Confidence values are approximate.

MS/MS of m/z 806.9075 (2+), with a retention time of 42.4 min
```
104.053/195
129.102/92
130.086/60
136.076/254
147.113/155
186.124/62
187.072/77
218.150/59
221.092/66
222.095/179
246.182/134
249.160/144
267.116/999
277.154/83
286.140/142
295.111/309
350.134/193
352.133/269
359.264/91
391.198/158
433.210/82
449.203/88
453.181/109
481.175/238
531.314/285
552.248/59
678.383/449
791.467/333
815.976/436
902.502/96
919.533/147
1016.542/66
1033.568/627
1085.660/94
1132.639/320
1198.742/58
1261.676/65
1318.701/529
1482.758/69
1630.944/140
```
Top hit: MYGEVNQLFGDIVK
Probability: 0.99
Elemental formula: C73H113N17O22S
Error: +2.3 ppm
Intensity explained: 81%
Bonds covered: 11 of 13
Measured neutral mass: 1611.800 Da
Order not shown by the fragments: M1-Y2, G10-D11
Peak annotations: 267.116 a2; 1033.568 y9; 1318.701 y12; 678.383 y6; 791.467 y7; 1132.639 y10; 295.111 b2; 531.314 y5; 352.133 b3; 136.076 immonium Y; 481.175 b4; 104.053 immonium M; 350.134 YGE internal; 147.113 y1; 919.533 y8; 286.140 GEV internal; 246.182 y2; 453.181 a4; 902.502 y8-NH3; 129.102 y1-H2O; 359.264 y3; 449.203 YGEV internal; 433.210 LFGD internal; 187.072 GE internal; 1016.542 y9-NH3; 221.092 YG internal; 1261.676 y11; 130.086 y1-NH3
Probable co-eluting peptide: LYNVTSIPSTFILDEKGVIIAK (3+, m/z 807.80): 218.150 y2; 277.154 b2; 391.198 b3; 1085.660 y10; 1198.742 y11; 1630.944 y15

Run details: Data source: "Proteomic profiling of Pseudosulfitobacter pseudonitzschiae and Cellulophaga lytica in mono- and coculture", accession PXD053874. Species in the dataset: Cellulophaga lytica and Pseudosulfitobacter pseudonitzschiae. Sample details: material: cells from agar colonies; medium: RMAR agar (1.2% agar). Enzyme: trypsin. Measured on Orbitrap Exploris 480 (HCD).